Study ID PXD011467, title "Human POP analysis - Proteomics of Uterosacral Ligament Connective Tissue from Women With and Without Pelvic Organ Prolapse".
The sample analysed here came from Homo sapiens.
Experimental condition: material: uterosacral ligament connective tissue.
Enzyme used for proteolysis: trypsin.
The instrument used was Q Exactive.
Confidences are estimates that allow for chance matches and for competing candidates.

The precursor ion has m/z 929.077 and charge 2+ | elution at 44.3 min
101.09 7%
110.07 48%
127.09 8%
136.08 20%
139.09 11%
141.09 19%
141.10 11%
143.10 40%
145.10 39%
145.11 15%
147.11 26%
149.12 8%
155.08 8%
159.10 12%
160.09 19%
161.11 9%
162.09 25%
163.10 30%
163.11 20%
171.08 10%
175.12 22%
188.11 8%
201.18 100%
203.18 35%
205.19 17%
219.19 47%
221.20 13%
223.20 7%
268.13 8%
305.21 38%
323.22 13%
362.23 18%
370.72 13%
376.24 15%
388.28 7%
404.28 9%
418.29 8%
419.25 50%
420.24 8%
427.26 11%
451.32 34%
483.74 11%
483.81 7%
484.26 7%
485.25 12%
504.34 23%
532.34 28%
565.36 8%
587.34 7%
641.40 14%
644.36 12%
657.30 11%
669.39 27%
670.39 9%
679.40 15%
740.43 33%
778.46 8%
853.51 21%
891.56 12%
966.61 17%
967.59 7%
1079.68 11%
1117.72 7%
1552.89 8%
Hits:
1) [+304.2054]-NLHALILVNNK[+304.2054] [almost certain, 99%]
Modified residues: an iTRAQ 8-plex tag on the N-terminus and an iTRAQ 8-plex tag on K11; Share of listed intensity explained: 35%; Protein: Decorin (DCN, P07585); Location: 106-116; Species: Homo sapiens; Observed mass: 1856.139 Da; Residues whose order the peaks leave open: none
Ions assigned:
m/z 110.07: imm. H
m/z 305.21: cleaved tag
m/z 419.25: b(1)
m/z 427.26: b(5)^2
m/z 451.32: y(1)
m/z 483.81: b(6)^2
m/z 504.34: a(2)
m/z 532.34: b(2)
m/z 565.36: y(2)
m/z 641.40: a(3)
m/z 669.39: b(3)
m/z 679.40: y(3)
m/z 740.43: b(4)
m/z 778.46: y(4)
m/z 853.51: b(5)
m/z 891.56: y(5)
m/z 966.61: b(6)
m/z 1079.68: b(7)
m/z 1117.72: y(7)